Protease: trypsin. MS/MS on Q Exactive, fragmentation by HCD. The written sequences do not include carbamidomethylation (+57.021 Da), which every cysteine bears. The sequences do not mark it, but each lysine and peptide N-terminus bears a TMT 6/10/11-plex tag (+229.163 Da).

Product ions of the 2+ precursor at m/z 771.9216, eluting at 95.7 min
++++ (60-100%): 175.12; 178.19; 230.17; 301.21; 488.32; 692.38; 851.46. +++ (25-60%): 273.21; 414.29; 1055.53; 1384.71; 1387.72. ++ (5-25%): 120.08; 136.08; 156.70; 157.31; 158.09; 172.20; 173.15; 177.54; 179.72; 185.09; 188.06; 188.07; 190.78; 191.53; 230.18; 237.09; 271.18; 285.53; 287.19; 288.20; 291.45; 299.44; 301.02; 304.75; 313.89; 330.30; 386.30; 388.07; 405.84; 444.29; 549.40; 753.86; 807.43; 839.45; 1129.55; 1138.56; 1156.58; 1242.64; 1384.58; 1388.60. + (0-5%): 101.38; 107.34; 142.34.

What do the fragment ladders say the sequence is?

The precursor is at m/z 771.9216, its charge is 2+, and its neutral mass is 1541.829 Da.

y series read C-terminus first; origin at water plus a proton (19.018):
y1 175.12: +156.10 = R
y2 288.20: +113.08 = L/I
y4 488.32: +200.12 = a gap consistent with L/I + S, or T + V
y 851.46: +363.14 = a gap of unknown composition
y 1129.55: +278.09 = a gap consistent with D + Y, or F + M, or M + M(+15.99)
y 1242.64: +113.09 = L/I
What is left from the last y ion to MH+: 300.20 = A with the terminal +229.16

b ladder from the N-terminus, baseline proton = 1.007:
b1 301.21: +300.20 = A with the terminal +229.16
b2 414.29: +113.08 = L/I
b4 692.38: +278.09 = a gap consistent with D + Y, or F + M, or M + M(+15.99)
b5 839.45: +147.07 = F
b7 1055.53: +216.08 = a gap consistent with D + T, or E + S
b8 1156.58: +101.05 = T
(MH+ - H2O) less the final b ion: 368.25 = a gap of unknown composition

Joining the ladders at b 1156.58 and y 288.20: 99.06 = V

What the steps support is AL{278.09}F{216.08}TVLR; they leave the rest open. Each L may be isoleucine.

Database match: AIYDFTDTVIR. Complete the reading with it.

YD accounts for the 278.09 gap (calc. 278.090).
TD accounts for the 216.08 gap (calc. 216.075).
Its calculated mass is 1541.829 Da, and the precursor gives 1541.829.

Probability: 99%
Explained peaks: immonium F = 120.08; immonium Y = 136.08; y1-NH3 = 158.09; y1 = 175.12; tag ion = 230.17; y2-NH3 = 271.18; a1 = 273.21; y2 = 288.20; b1 = 301.21; a2 = 386.30; b2 = 414.29; y4 = 488.32; b4 = 692.38; b5 = 839.45; y7 = 851.46; b7 = 1055.53; y9 = 1129.55; b8-H2O = 1138.56; b8 = 1156.58; y10 = 1242.64